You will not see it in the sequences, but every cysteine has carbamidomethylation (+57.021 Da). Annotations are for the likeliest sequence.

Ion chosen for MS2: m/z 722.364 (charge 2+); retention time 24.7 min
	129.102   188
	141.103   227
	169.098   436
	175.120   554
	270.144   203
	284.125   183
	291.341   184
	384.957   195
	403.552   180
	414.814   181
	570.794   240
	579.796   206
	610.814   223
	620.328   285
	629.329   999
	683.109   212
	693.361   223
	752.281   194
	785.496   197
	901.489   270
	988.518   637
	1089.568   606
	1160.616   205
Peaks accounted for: 901.49 = y8 | 988.52 = y9 | 1089.57 = y10 | 1160.62 = y11 | 629.33 = y12²⁺ | 284.13 = b3 | 620.33 = y12-H2O²⁺ | 141.10 = internal AP-CO | 169.10 = internal AP | 270.14 = internal PAT
Putative peptide: DAPATSGDNNRKVV (confidence 90%)
Molecular formula: C58H98N20O23 | Intensity explained: 58% | Backbone bonds with an ion: 5 of 13 | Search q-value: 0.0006

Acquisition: Protease used: Asp-N. Spectra from Orbitrap Exploris 480, fragmentation method HCD.